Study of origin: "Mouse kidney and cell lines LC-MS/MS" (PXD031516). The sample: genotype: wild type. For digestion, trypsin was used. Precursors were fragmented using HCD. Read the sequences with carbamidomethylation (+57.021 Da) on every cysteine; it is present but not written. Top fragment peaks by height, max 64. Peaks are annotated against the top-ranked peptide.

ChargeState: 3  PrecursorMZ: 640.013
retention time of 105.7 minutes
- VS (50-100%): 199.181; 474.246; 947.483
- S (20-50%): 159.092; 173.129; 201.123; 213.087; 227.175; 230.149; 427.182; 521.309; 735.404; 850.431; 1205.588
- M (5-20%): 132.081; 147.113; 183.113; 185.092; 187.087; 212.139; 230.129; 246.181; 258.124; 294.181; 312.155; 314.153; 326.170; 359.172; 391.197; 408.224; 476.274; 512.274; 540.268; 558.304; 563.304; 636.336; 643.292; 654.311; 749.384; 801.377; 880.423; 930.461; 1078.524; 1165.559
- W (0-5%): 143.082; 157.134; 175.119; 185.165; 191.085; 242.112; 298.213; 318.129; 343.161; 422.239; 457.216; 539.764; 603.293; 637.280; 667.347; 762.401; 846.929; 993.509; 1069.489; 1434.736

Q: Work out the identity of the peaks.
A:
- y1, 147.113
- W immonium, 159.092
- a2, 199.181
- b2, 227.175
- y4-NH3++, 230.129
- y2, 246.181
- b3, 298.213
- int STE, 318.129
- int PDI, 326.170
- int AWT, 359.172
- y4, 476.274
- y5, 563.304
- y10++, 603.293
- int PDIMW, 643.292
- y11++, 667.347
- y6, 749.384
- y7, 880.423
- y8, 993.509
- y10, 1205.588
- y12, 1434.736

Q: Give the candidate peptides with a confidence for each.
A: LIAWTKPDIMWSTEVK
Assignment confidence: 99%

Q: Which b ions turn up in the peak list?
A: b2 and b3.

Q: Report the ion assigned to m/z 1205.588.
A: m/z 1205.588, ion y10, the last 10 residues (PDIMWSTEVK), charge 1+.

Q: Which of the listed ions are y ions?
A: y1, y2, y4, y5, y6, y7, y8, y10, y11 and y12.